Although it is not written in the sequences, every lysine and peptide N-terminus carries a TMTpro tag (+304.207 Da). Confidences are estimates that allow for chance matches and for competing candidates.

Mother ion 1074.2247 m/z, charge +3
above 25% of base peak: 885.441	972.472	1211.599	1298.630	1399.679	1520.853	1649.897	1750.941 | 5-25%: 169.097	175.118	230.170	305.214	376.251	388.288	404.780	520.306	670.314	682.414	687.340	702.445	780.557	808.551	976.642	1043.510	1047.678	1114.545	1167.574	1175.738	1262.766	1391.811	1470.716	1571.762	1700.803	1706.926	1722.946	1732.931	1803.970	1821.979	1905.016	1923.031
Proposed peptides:
* AKPAAQSEEETATSPAASPTPQSAER (secure, 99%)
PTMs: only the fixed ones | Formula: C123[13C]14H224N34[15N]4O50 | Calculated monoisotopic mass: 3219.6505 Da | Share of listed intensity explained: 92% | Organism: Mus musculus
Fragment annotation: 175.118 -> y1 +R, 687.340 -> y6, 885.441 -> y8 +PT, 972.472 -> y9 +S, 1043.510 -> y10 +A, 1114.545 -> y11 +A, 1211.599 -> y12 +P, 1298.630 -> y13 +S, 1399.679 -> y14 +T, 1470.716 -> y15 +A, 1571.762 -> y16 +T, 1700.803 -> y17 +E, 376.251 -> b1 +A, 808.551 -> b2 +K, 404.780 -> b2^2+, 976.642 -> b4 +PA, 1047.678 -> b5 +A, 1175.738 -> b6 +Q, 1262.766 -> b7 +S, 1391.811 -> b8 +E, 1520.853 -> b9 +E, 1649.897 -> b10 +E, 1750.941 -> b11 +T, 1821.979 -> b12 +A, 1923.031 -> b13 +T, 670.314 -> y6-17, 1732.931 -> b11-18, 1803.970 -> b12-18, 1905.016 -> b13-18, 780.557 -> a2, 1722.946 -> a11, 169.097 -> int PA, 305.214 -> cleaved tag

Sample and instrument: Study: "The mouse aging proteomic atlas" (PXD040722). Organism(s): Mus musculus. Sample details: strain: C57BL/6J; genotype: wild type; mixed in run: ages 6, 15, 24 and 30 months. Proteolysis was carried out with trypsin. These spectra were measured on Orbitrap Fusion Lumos.